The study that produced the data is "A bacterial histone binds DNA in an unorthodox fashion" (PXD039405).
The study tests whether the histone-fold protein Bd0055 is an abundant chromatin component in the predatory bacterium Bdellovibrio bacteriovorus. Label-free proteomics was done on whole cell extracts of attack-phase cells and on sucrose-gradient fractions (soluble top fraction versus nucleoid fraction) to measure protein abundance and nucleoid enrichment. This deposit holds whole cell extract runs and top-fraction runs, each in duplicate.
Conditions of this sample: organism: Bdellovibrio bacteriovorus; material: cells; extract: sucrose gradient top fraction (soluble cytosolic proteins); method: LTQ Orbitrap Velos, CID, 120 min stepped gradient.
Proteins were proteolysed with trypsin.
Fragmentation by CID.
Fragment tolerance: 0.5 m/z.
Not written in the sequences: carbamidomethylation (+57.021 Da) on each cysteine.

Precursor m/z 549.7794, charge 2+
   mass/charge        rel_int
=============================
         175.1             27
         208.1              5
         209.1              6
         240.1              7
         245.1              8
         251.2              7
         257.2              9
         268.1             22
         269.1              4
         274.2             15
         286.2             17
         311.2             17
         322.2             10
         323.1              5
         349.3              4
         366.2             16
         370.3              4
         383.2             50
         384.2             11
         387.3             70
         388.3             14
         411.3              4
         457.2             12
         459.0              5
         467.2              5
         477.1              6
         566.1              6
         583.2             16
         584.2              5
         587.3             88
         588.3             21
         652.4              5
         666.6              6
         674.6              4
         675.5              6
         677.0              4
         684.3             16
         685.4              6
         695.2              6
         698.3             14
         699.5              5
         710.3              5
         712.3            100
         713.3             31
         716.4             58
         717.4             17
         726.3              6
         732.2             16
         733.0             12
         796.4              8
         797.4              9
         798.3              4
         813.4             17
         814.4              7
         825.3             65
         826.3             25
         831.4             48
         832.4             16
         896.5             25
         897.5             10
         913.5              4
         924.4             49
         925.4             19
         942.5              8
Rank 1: [-17.0265]-QRDEAEIVR, almost certain, 99%
Modified residues: cyclisation to pyroglutamate on the N-terminus
Theoretical neutral mass: 1097.5465 Da
Source protein: Peptide methionine sulfoxide reductase MsrA (msrA, Q6MP12)
Species: Bdellovibrio bacteriovorus
Order taken from the database: Q1-R2
Assignments: 175.1 -> y1 | 240.1 -> a2 | 251.2 -> b2-NH3 | 268.1 -> b2 | 274.2 -> y2 | 366.2 -> b3-NH3 | 383.2 -> b3 | 384.2 -> b3+i | 387.3 -> y3 | 388.3 -> y3+i | 566.1 -> b5-NH3 | 583.2 -> b5 | 584.2 -> b5+i | 587.3 -> y5 | 588.3 -> y5+i | 684.3 -> a6 | 695.2 -> b6-NH3 | 698.3 -> y6-H2O | 699.5 -> y6-H2O+i | 712.3 -> b6 | 713.3 -> b6+i | 716.4 -> y6 | 717.4 -> y6+i | 797.4 -> a7 | 813.4 -> y7-H2O | 825.3 -> b7 | 826.3 -> b7+i | 831.4 -> y7 | 832.4 -> y7+i | 896.5 -> a8 | 924.4 -> b8 | 925.4 -> b8+i